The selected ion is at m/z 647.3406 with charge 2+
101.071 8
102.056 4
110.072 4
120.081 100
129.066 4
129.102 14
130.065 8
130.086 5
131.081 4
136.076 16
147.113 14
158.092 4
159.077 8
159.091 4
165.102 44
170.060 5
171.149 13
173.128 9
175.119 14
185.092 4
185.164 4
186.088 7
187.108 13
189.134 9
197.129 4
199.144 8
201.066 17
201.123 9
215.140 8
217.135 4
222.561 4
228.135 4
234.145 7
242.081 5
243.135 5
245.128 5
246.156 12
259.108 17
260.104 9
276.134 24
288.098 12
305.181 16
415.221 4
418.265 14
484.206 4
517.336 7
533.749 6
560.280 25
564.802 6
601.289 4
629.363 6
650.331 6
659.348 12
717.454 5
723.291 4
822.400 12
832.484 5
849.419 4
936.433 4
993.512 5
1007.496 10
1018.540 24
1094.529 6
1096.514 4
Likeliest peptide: FQGEDTVVIASK
P(correct): 0.99
Modifications: none
Precursor error: +4.2 ppm
Intensity explained: 41%
Cleavages seen: 8 of 11
Source protein: Kinesin-1 heavy chain (KIF5B, P33176)
Explained peaks:
m/z 120.08: F immonium
m/z 276.13: b2
m/z 1018.54: y10
m/z 259.11: b2-NH3
m/z 305.18: y3
m/z 418.27: y4
m/z 129.10: y1-H2O
m/z 147.11: y1
m/z 101.07: Q immonium
m/z 234.15: y2
m/z 517.34: y5
m/z 564.80: y11-H2O++
m/z 832.48: y8
m/z 717.45: y7
m/z 130.09: y1-NH3
m/z 102.06: E immonium
m/z 415.22: int(DTVV)

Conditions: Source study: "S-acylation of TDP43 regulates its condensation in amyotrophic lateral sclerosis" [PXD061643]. In terms of species, the sample is from Homo sapiens. The study examines how S-acylation of TDP43 at Cys244 affects its interactions and condensation in ALS. TurboID proximity labelling in SH-SY5Y cells compared wild-type TDP43 with the S-acylation-deficient C244A mutant and a control vector, followed by streptavidin pull-down and proteomics. Sample details: strain: SH-SY5Y; material: cells; genotype: TurboID-TDP43 wild type; extract: streptavidin pull-down. Digestion was done with trypsin. For these measurements the instrument was Q Exactive and fragmentation was done by HCD.